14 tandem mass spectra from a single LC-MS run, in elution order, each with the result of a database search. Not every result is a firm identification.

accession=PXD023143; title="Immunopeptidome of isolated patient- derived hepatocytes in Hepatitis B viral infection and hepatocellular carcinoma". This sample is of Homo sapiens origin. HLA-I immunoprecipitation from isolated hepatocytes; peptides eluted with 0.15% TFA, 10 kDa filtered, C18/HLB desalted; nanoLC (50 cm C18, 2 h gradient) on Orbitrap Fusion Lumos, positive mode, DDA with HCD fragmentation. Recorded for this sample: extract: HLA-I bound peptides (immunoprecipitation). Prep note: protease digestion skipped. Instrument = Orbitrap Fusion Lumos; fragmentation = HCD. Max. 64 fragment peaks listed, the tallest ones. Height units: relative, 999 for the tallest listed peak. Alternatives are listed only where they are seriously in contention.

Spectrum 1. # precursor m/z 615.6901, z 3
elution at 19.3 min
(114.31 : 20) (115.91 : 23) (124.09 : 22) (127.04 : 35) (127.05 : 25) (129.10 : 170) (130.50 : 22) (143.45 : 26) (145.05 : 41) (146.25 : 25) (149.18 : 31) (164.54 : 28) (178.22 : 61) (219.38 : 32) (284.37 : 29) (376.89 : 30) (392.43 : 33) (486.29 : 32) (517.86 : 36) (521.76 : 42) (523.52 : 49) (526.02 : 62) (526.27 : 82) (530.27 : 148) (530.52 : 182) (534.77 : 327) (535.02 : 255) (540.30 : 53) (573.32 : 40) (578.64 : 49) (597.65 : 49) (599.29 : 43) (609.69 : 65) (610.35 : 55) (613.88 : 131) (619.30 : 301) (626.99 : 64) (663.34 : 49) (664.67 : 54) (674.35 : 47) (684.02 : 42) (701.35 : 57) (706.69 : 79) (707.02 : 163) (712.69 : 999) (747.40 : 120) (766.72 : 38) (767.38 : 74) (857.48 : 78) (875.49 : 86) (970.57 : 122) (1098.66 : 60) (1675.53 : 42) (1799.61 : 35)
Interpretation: KTRPSSTVIKKPSGGSSK, 0.60
Fragment assignments: y1-H2O 129.10, precursor-H2O³⁺ 609.69, b11²⁺ 613.88, y7 619.30, y8 747.40, b8 857.48, y9 875.49, b9 970.57, b10 1098.66

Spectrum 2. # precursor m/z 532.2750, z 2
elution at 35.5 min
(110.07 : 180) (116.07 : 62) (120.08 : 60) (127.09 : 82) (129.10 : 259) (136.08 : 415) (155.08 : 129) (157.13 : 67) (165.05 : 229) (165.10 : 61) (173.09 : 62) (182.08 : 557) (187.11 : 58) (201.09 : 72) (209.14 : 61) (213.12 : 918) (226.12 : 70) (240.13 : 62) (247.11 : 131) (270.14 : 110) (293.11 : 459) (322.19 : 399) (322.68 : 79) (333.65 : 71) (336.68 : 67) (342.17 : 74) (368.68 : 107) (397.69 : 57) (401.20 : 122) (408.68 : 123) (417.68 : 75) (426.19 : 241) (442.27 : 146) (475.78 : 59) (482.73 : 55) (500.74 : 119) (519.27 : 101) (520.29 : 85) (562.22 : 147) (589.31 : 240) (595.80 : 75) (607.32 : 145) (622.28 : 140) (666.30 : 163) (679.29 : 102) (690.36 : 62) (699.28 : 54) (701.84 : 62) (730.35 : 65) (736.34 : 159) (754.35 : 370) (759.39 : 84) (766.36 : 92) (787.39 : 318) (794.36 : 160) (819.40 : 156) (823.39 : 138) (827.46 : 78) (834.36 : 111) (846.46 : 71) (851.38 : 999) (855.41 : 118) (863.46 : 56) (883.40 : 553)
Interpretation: AEKIPQSQY, 0.35
Fragment assignments: Imm-Y 136.08, a2 173.09, y1 182.08, b2 201.09, b4-NH3²⁺ 213.12, y2-NH3 293.11, b4 442.27, y5 622.28, y7 863.46
Probable second peptide in the scan: ALHPTSM(+15.99)EY, charge 2, m/z 532.74; its peaks: b3 322.19, b5 520.29, b6 607.32, b7 754.35, b8 883.40

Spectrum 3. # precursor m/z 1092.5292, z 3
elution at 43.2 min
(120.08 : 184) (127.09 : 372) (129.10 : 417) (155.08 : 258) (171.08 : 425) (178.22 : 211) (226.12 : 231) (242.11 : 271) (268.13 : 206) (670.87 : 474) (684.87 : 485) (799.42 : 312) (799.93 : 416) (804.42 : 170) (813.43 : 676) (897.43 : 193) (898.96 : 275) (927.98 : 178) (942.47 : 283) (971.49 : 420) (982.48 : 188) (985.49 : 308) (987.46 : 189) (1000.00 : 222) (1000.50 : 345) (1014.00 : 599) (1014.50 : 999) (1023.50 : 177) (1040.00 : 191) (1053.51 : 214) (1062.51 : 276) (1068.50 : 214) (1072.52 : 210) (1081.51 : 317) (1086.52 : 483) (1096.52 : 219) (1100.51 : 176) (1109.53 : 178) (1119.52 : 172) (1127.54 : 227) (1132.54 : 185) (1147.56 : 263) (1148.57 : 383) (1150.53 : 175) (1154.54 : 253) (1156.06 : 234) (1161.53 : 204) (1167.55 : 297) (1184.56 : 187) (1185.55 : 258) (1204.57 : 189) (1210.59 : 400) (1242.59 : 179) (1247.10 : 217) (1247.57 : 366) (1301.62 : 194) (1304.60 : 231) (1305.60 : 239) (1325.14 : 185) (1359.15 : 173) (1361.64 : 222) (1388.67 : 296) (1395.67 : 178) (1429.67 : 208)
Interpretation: unknown

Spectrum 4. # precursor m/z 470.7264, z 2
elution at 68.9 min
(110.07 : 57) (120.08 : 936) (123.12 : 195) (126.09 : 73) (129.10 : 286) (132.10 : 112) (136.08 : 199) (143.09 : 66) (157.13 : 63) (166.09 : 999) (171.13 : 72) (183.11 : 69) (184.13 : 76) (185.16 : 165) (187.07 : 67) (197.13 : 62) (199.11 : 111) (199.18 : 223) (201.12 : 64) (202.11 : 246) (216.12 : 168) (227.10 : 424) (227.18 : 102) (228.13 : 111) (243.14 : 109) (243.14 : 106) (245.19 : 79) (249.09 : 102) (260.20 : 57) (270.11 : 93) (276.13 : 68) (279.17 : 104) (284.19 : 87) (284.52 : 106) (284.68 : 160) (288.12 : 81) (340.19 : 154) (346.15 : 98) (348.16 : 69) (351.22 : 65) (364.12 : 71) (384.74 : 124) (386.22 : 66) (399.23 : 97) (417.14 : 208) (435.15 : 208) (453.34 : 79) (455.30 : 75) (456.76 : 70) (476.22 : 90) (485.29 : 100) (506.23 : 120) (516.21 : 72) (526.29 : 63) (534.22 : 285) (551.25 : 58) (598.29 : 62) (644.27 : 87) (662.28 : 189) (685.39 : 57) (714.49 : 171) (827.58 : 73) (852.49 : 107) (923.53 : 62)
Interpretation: ADTM(+15.99)VQIF, 0.95
Modified residues: oxidation on M4 | Error: +1.1 ppm | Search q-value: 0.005 | Source protein: Aspartate--tRNA ligase, cytoplasmic (DARS1, P14868) | Residues the ladder does not order: A1-D2
Fragment assignments: Imm-F 120.08, y1 166.09, b2 187.07, b3-H2O 270.11, y2 279.17, b3 288.12, internal-TM(+15.99)V 348.16, internal-DTM(+15.99) 364.12, b4-H2O 417.14, b4 435.15, internal-TM(+15.99)VQ 476.22, a5 506.23, b5-H2O 516.21, b5 534.22, b6-CH4SO 598.29, b6-H2O 644.27, b6 662.28

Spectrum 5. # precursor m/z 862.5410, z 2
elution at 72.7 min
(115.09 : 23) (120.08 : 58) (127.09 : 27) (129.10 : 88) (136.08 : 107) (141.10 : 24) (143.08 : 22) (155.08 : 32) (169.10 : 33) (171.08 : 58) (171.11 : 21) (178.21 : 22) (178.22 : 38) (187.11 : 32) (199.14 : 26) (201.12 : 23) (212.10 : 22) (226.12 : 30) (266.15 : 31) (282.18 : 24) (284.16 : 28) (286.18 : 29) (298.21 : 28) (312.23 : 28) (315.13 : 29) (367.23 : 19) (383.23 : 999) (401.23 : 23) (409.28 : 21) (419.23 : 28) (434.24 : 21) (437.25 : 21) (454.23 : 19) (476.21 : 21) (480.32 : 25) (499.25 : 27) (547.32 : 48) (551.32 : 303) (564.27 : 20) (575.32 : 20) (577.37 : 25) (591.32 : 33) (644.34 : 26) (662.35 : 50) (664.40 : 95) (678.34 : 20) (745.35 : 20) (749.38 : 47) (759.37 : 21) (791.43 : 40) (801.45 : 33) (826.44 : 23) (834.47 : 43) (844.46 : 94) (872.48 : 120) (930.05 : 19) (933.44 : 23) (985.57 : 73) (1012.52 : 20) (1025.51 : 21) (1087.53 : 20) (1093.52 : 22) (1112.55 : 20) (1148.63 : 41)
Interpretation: no confident match

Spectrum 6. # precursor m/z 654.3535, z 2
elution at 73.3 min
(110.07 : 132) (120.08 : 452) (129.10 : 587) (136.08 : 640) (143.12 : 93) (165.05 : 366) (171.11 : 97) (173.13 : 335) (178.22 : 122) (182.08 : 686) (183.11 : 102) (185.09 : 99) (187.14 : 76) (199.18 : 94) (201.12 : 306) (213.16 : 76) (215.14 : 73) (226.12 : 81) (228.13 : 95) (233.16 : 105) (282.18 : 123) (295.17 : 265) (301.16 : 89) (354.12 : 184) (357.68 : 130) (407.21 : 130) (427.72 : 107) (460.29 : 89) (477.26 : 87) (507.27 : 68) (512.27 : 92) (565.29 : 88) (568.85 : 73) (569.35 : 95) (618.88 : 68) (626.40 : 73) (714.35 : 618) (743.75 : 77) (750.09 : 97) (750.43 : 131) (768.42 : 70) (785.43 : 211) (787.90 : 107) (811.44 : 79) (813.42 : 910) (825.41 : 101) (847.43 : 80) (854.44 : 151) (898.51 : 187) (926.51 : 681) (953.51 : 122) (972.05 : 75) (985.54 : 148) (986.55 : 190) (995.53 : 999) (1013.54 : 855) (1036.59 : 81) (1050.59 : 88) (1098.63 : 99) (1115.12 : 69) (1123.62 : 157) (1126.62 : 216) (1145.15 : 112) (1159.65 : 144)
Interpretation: (+42.01)-AASSRAQVLSLY, 0.95
Modified residues: acetylation on the N-terminus | Error: +3.3 ppm | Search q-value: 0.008 | Source protein: LYR motif-containing protein 4 (LYRM4, Q9HD34) | Residues the ladder does not order: A1-A2, S3-Q7
Fragment assignments: Imm-Y 136.08, internal-LS-CO 173.13, y1 182.08, internal-LS-H2O 183.11, b2 185.09, internal-LS 201.12, internal-VL 213.16, internal-QV 228.13, y2 295.17, b7²⁺ 357.68, b8²⁺ 407.21, b10²⁺ 507.27, b7 714.35, a8 785.43, b8 813.42, a9 898.51, b9 926.51, a10 985.54, b10-H2O 995.53, b10 1013.54, a11 1098.63, b11 1126.62

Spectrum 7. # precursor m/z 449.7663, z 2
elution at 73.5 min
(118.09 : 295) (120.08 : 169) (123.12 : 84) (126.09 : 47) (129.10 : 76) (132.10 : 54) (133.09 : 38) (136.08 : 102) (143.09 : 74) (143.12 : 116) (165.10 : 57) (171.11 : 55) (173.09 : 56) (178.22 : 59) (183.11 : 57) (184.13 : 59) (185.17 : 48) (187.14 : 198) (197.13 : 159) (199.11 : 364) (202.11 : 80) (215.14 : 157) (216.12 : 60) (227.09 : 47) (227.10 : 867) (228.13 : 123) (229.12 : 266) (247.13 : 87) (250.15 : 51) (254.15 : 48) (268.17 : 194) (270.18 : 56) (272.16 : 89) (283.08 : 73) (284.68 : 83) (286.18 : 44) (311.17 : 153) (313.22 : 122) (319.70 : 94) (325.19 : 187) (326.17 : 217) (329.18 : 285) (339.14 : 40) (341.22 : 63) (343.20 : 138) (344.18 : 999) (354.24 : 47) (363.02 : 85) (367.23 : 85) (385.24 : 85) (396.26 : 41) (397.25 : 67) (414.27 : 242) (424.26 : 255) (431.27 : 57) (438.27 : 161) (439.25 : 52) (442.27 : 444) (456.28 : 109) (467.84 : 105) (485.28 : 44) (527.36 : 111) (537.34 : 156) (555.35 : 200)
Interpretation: ITAVGIPEV, 0.98
Modified residues: none | Error: +1.0 ppm | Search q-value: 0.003 | Source protein: Cholesteryl ester transfer protein (CETP, P11597) | Residues the ladder does not order: I1-T2
Fragment assignments: y1 118.09, internal-AV-CO 143.12, internal-AV 171.11, internal-TA 173.09, a2 187.14, b2-H2O 197.13, internal-PE-CO 199.11, b2 215.14, internal-PE 227.10, internal-AVG 228.13, y2-H2O 229.12, y2 247.13, internal-TAV-H2O 254.15, b3-H2O 268.17, internal-VGI 270.18, internal-TAV 272.16, b3 286.18, y3-H2O 326.17, internal-TAVG 329.18, internal-AVGI 341.22, y3 344.18, b4-H2O 367.23, b4 385.24, a5 414.27, b5-H2O 424.26, b5 442.27, a6 527.36, b6-H2O 537.34, b6 555.35

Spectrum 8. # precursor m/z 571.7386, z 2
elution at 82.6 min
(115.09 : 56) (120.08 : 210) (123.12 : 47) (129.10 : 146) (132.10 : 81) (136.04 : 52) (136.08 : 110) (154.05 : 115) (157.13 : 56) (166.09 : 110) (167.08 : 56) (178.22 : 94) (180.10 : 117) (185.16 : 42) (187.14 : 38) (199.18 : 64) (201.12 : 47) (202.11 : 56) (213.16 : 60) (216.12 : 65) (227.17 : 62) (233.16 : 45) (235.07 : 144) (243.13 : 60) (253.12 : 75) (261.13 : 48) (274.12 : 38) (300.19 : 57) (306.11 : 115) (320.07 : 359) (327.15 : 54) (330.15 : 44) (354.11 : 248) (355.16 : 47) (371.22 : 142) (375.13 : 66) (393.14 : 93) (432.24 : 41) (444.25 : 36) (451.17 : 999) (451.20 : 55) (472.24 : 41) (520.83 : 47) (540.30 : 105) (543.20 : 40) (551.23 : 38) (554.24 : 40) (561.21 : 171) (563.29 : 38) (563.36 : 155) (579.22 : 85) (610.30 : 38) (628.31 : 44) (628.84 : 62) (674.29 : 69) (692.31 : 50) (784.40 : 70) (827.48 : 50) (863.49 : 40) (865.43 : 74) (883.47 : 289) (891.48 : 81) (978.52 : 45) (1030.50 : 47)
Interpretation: M(+15.99)LSCLEHMY, 0.25
Fragment assignments: Imm-Y 136.08, b2 261.13, b3-H2O 330.15, b4 451.17, y4-H2O 561.21, y4 579.22, y5-H2O 674.29, y5 692.31
Probable second peptide in the scan: LM(+15.99)VDRIFSF, charge 2, m/z 572.30; its peaks: y1 166.09, y2 253.12, y6 784.40, y7 883.47, b7 891.48, y8 1030.50

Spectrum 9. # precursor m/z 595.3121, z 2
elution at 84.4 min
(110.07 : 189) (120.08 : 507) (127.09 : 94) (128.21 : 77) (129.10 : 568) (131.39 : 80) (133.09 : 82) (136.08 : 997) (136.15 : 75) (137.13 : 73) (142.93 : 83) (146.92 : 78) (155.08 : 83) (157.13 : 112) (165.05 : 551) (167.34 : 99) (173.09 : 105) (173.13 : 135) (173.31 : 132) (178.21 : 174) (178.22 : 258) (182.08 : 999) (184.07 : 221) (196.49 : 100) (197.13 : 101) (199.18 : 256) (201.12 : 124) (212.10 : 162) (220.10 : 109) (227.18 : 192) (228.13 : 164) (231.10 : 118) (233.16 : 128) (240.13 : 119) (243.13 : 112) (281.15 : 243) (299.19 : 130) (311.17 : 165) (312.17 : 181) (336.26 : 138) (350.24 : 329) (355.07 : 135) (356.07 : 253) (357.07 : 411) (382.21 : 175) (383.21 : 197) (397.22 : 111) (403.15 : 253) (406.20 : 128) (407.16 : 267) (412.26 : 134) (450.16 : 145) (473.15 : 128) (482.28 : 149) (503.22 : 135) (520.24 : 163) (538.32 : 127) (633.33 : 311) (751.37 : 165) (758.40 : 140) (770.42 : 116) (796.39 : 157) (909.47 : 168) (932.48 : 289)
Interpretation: LLYNEYIVY, 0.90
Modified residues: none | Error: +2.5 ppm | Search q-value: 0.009 | Source protein: Poly [ADP-ribose] polymerase 1 (PARP1, P09874) | Residues the ladder does not order: Y3-E5
Fragment assignments: Imm-Y 136.08, y1 182.08, a2 199.18, b2 227.18, y2 281.15, internal-EYI 406.20, internal-YNE 407.16, internal-LYNE 520.24, b5 633.33, b6 796.39, b7 909.47

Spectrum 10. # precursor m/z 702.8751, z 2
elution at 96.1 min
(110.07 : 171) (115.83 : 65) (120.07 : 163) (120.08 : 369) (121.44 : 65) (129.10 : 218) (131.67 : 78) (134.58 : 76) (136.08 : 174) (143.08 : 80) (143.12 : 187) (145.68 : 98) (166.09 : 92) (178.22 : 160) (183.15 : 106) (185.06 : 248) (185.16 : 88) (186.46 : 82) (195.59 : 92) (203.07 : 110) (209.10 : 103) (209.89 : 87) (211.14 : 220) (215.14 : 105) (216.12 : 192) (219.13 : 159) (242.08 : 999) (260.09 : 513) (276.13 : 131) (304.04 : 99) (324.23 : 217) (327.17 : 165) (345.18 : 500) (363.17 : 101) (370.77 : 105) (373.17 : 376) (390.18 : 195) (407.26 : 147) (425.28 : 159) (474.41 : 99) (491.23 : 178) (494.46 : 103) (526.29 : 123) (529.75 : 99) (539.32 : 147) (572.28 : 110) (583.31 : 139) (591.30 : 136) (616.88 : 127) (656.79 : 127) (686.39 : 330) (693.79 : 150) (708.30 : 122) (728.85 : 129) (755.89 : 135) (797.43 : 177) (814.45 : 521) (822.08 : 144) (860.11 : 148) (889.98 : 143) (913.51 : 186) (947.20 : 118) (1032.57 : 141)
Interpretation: DSGIPLLTNFQVT, 0.95
Modified residues: none | Error: +4.3 ppm | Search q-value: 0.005 | Source protein: Carbamoyl-phosphate synthase [ammonia], mitochondrial (CPS1, P31327) | Residues the ladder does not order: D1-S2, P5-L6, L7-T8, N9-Q11
Fragment assignments: y1 120.07, Imm-F 120.08, b2-H2O 185.06, b2 203.07, y2 219.13, b3-H2O 242.08, b3 260.09, internal-IPL 324.23, a4 345.18, internal-TNF 363.17, b4 373.17, internal-NFQ 390.18, internal-PLLT 425.28, internal-TNFQ 491.23, internal-PLLTN 539.32, b6 583.31, internal-PLLTNF 686.39, b8 797.43, y9 1032.57

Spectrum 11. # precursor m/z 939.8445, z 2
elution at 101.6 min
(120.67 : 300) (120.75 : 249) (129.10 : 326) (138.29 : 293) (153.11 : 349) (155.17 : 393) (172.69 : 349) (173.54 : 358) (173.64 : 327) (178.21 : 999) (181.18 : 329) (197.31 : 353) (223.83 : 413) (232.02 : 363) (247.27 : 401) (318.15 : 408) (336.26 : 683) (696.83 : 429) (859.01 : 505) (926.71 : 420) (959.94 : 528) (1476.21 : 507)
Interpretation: not identified

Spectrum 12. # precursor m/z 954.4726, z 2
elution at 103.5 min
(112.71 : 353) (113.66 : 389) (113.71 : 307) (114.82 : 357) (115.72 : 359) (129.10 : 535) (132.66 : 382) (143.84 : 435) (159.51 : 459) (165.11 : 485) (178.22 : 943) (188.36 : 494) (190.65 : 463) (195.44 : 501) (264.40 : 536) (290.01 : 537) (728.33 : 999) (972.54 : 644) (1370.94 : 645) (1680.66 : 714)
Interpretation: unknown

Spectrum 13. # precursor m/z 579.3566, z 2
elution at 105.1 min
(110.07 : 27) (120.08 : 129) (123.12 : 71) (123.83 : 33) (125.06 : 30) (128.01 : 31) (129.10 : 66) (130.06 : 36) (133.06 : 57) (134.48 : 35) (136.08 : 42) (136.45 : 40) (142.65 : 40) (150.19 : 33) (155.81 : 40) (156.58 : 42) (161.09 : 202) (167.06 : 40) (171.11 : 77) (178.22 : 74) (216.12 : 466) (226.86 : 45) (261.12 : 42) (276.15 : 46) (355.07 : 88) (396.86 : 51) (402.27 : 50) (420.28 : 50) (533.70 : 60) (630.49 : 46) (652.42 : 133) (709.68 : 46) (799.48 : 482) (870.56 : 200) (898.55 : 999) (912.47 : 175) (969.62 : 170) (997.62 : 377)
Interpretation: (+42.01)-ALLRGVFVVAA, 0.90
Modified residues: acetylation on the N-terminus | Error: +1.6 ppm | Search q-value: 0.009 | Source protein: 3-ketoacyl-CoA thiolase, mitochondrial (ACAA2, P42765) | Residues the ladder does not order: A1-V6
Fragment assignments: Imm-F 120.08, y2 161.09, internal-VA 171.11, b6 652.42, b7 799.48, a8 870.56, b8 898.55, a9 969.62, b9 997.62

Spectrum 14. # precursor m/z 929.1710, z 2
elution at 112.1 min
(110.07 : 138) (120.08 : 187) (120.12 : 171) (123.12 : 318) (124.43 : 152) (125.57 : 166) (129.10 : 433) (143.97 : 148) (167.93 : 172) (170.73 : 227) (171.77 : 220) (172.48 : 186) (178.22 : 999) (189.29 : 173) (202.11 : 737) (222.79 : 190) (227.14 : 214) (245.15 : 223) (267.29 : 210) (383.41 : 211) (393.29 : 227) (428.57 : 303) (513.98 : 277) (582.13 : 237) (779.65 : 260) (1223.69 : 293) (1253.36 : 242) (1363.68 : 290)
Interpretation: none found